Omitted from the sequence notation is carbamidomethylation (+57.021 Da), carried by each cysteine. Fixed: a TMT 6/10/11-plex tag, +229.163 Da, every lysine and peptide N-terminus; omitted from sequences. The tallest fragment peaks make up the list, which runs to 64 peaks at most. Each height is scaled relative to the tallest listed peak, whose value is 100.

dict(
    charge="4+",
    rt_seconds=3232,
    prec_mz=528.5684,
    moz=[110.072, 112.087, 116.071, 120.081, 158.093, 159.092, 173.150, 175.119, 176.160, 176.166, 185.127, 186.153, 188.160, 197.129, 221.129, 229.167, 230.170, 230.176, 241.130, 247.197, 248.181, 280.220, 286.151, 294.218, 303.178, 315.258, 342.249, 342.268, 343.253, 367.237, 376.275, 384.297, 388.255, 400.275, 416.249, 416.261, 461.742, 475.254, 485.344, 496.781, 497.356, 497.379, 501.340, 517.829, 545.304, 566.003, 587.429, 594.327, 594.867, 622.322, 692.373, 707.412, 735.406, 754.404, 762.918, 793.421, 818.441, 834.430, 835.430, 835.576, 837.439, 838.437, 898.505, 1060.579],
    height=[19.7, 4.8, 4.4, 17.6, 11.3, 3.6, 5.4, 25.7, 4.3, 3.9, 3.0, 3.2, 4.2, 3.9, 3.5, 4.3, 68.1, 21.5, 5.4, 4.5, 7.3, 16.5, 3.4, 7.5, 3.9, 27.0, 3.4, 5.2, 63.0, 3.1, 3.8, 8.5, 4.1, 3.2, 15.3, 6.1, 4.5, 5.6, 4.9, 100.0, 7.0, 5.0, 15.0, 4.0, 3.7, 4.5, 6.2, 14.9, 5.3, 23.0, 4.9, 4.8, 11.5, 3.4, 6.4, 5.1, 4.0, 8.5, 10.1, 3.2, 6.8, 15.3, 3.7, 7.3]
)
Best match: KPPNRPGITFEIGAR
Assignment confidence: 99%
Next best: none close
Mods: only the fixed ones; Monoisotopic mass: 2110.2417 Da; Cleavages seen: 8 of 14; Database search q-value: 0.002; Protein: PHD finger protein 20-like protein 1 (PHF20L1, A8MW92); Protein positions: 4-18
Annotation: R-NH3 immonium 112.087, F immonium 120.081, y1-NH3 158.093, y1 175.119, cleaved tag 230.170, y3-NH3 286.151, b1^2 294.218, y3 303.178, y4 416.261, b5-NH3^2 517.829, y5 545.304, b11^3 566.003, b1 587.429, b7-NH3^2 594.867, y6 692.373, y14-NH3^2 754.404, y14^2 762.918, y7 793.421, y10 1060.579

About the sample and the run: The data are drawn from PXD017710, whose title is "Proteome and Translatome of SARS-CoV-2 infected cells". The origin of the sample is Homo sapiens. Experimental condition: run type: fraction series; material: cells; fraction: 8. Digestion of the proteins employed trypsin. Instrument = Q Exactive HF; fragmentation = HCD.